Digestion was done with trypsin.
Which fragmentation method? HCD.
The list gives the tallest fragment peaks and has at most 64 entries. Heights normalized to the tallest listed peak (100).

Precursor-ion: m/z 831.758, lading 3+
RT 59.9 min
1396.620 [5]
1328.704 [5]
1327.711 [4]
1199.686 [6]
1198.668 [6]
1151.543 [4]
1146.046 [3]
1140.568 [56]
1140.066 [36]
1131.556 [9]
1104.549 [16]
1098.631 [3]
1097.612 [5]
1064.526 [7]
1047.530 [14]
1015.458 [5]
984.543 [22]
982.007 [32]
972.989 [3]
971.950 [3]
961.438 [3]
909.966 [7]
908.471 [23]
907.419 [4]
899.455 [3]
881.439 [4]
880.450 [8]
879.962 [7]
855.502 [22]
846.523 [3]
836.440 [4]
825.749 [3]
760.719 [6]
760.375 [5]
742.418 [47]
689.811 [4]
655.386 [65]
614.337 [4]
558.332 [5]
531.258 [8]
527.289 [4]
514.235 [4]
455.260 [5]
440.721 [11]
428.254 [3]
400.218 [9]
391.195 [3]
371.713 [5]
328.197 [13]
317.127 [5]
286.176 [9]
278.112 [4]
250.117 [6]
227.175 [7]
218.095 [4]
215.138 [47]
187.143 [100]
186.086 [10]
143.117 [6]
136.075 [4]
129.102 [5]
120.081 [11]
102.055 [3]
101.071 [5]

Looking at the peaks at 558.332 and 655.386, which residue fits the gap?
The gap equals 97.054 and corresponds to proline (P), which has a residue mass of 97.053.

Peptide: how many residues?
Residue count: 23.

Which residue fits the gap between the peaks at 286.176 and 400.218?
The spacing of 114.042 matches asparagine (N), whose residue mass is 114.043.

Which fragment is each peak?
y5	558.332
y6	655.386
y6^2	328.197
y7	742.418
y7^2	371.713
y8	855.502
y8^2	428.254
y9	984.543
y11	1198.668
y12	1327.711
y15^2	836.440
y16^2	879.962
y17^2	908.471
y18^2	982.007
y19^2	1047.530
y20^2	1104.549
y21^2	1140.066
y21^3	760.375
b2	215.138
b3	286.176
b4	400.218
b5	531.258
y1-18	129.102
y21-17^2	1131.556
b5-17	514.235
b13-18^2	689.811
a2	187.143
precursor-18^3	825.749
AN internal	186.086
ANM internal	317.127
E immonium	102.055
F immonium	120.081
y21^2 M+1	1140.568
y12 M+1	1328.704

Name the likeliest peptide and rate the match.
TIANMFGSSEKETIELSPTGRPK (secure)